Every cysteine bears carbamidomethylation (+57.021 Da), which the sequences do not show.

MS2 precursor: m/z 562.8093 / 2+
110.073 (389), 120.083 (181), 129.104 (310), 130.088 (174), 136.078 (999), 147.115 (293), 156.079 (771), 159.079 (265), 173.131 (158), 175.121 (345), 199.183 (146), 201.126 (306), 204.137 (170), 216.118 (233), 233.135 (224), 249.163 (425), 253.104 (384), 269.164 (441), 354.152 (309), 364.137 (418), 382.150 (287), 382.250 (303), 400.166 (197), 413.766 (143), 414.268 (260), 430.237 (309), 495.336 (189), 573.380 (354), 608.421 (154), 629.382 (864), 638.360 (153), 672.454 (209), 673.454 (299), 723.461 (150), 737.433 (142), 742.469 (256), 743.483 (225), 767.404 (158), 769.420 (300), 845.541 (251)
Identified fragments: 156.08 (y1), 269.16 (y2), 382.25 (y3), 495.34 (y4), 608.42 (y5), 159.08 (b2), 110.07 (imm. H)
Suggested sequence: TGNEDLIILH
Estimated confidence: 0.99
Mods: none; Calculated monoisotopic mass: 1123.5873 Da; Cleavages seen: 6 of 9; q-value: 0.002; Protein match: Ornithine carbamoyltransferase (argF, A0AAW8R9Z6); Residues the ladder does not order: T1-G2, N3-D5

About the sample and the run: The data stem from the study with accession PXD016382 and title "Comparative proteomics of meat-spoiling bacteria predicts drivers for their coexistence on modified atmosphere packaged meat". Conditions of this sample: material: bacterial cells; medium: meat simulation medium; time: exponential growth phase. Digestion protease: trypsin. For these measurements the instrument was Q Exactive HF-X and fragmentation was done by HCD.